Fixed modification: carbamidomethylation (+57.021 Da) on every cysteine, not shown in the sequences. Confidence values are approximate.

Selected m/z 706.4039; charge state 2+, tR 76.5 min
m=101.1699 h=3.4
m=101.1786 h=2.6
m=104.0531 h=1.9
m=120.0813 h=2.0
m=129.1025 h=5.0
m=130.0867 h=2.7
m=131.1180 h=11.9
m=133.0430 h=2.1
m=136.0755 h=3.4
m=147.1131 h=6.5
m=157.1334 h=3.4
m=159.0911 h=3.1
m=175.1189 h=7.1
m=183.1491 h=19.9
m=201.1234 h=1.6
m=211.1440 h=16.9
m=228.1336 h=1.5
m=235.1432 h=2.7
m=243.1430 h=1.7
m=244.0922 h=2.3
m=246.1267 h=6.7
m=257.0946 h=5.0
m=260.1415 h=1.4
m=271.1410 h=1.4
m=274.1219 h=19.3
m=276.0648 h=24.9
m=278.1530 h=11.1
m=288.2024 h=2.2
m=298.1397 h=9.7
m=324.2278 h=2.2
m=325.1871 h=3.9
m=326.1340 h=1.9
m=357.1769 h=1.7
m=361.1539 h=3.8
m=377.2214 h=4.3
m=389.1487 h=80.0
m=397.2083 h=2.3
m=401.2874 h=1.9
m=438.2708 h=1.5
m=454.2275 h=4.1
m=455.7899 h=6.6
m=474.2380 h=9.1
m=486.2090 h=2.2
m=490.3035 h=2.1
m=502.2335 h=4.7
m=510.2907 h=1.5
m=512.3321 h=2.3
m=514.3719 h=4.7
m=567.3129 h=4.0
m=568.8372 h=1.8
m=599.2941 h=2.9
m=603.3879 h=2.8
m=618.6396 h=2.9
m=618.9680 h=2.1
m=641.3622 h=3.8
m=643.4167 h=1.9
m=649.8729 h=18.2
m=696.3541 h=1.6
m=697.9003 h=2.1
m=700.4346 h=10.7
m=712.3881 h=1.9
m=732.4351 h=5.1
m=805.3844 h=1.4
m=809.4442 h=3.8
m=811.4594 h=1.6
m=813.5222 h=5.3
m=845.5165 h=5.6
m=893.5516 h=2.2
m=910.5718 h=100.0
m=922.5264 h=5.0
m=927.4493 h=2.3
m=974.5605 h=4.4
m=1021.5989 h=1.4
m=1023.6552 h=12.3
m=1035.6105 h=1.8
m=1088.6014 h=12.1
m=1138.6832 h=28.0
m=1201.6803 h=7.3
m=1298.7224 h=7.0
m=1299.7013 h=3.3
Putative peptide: ICDLPLGELLLR, 99%
PTMs: only the fixed ones; Formula: C63H110N16O18S; Precursor mass error: +2.0 ppm; Intensity explained: 59%; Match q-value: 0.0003; Source protein: Firefly luciferase (PSYICH_LOCUS1123, A0A9P0G7H3); Location: 17-28; Neutral mass: 1410.793 Da; Order not fixed by the main ion series: none
Explained peaks:
- 133.0430: imm(C(cam))
- 175.1189: y1
- 246.1267: a2
- 274.1219: b2
- 276.0648: internal CD
- 288.2024: y2
- 361.1539: a3
- 389.1487: b3
- 397.2083: internal PLGE
- 401.2874: y3
- 455.7899: y8²⁺
- 474.2380: a4
- 502.2335: b4
- 510.2907: internal PLGEL
- 512.3321: y9²⁺
- 514.3719: y4
- 643.4167: y5
- 700.4346: y6
- 813.5222: y7
- 893.5516: y8-NH3
- 910.5718: y8
- 1023.6552: y9
- 1138.6832: y10
- 1298.7224: y11
Probably mixed in: LPLNEIELLVMK (2+), giving y1 147.1131, b2 211.1440, y2 278.1530, b3 324.2278, y3 377.2214, b4 438.2708, y4 490.3035, b5 567.3129, y5 603.3879, y6 732.4351, b7 809.4442, y7 845.5165, b8 922.5264, y8 974.5605, b9 1035.6105, y9 1088.6014, y10 1201.6803

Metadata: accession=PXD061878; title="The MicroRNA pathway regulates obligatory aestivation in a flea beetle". The sample under study is from Psylliodes chrysocephalus. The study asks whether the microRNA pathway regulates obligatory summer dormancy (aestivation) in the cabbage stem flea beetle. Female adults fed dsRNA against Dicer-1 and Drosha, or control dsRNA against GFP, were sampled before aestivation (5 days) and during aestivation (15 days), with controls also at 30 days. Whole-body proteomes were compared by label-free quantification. Sample details: material: whole body, adult females (pool of 4). Enzyme: trypsin. MS instrument: Q Exactive | fragmentation: HCD.